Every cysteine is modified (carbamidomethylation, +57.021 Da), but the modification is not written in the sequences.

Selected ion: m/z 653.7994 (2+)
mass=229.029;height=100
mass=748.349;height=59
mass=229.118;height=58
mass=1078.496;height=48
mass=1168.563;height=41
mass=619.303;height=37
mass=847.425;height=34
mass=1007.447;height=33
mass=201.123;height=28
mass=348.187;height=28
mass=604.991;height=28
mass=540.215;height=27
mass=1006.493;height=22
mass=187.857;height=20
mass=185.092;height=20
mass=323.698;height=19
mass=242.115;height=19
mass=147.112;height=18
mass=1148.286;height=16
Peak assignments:
147.112 y1
348.187 y3
619.303 y6
748.349 y7
847.425 y8
1007.447 y9
1078.496 y10
229.118 b2
201.123 a2
Candidate: VEACVEGDVNSK
Match confidence: 99%
Alternative assignments: none in contention
Mods: only the fixed ones
Chemical formula: C52H87N15O22S
Precursor error: -2.2 ppm
Share of listed intensity explained: 52%
Bond coverage: 7 of 11
Protein match: G-protein coupled receptor-associated sorting protein 1 (GPRASP1, Q5JY77)
Location: 621-632
Protein's organism: Homo sapiens
Neutral mass: 1305.584 Da
Residues the ladder does not order: V1-E2, G7-V9, N10-S11

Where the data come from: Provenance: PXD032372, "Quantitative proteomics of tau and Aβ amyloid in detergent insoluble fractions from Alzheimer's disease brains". Organism: Homo sapiens. Sample details: material: frontal cortex; clinical group: Alzheimer's disease. Digestion of the proteins employed trypsin. Instrument used: Orbitrap Eclipse. Fragmentation used: HCD.